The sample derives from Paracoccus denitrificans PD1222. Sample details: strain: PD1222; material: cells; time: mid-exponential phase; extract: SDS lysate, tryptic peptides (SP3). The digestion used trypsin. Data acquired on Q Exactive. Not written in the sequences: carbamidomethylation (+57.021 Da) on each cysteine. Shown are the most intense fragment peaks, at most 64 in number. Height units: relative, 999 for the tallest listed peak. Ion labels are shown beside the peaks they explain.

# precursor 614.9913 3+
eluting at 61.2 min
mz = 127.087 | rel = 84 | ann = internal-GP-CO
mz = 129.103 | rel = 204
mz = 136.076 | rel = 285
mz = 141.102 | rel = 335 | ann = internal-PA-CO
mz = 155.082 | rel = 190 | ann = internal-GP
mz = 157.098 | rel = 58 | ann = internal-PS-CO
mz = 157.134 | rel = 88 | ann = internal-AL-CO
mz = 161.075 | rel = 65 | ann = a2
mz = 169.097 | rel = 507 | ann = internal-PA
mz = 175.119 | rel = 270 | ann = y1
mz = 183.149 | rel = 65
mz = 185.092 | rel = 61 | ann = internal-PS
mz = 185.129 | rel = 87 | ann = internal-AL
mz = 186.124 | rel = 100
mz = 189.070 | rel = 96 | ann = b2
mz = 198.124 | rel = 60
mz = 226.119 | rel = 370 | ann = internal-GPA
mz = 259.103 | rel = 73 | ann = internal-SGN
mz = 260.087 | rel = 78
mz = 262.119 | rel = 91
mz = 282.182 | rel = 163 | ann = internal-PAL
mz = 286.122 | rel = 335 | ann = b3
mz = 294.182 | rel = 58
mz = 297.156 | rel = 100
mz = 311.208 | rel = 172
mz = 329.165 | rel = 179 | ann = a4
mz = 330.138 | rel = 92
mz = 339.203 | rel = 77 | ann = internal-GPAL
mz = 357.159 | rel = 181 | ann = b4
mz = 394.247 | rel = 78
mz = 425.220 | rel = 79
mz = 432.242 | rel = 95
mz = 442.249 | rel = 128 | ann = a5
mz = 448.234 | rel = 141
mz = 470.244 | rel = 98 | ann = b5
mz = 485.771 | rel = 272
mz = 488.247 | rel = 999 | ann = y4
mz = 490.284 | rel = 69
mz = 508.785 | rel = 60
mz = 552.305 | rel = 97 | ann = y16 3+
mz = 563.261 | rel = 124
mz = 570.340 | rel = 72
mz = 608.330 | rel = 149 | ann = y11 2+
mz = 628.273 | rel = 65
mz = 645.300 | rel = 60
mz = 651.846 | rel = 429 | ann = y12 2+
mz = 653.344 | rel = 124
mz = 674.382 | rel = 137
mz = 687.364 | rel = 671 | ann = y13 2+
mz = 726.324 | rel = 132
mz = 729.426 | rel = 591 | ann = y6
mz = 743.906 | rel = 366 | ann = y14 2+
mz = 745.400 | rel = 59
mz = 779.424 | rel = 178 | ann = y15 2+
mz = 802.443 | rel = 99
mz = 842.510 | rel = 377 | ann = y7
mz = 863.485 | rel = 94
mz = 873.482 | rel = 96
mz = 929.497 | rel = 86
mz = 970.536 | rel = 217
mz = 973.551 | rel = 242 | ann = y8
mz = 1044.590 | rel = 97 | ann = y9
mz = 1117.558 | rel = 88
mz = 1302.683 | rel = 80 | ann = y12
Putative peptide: MGPALASGNAMILKPSER
Confidence: confident
Modified residues: none; Molecular formula: C78H135N23O24S2; Intensity explained: 68%; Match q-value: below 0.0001; Observed mass: 1841.952 Da; Residues the ladder does not order: M1-G2, G8-N9, L13-K14, P15-E17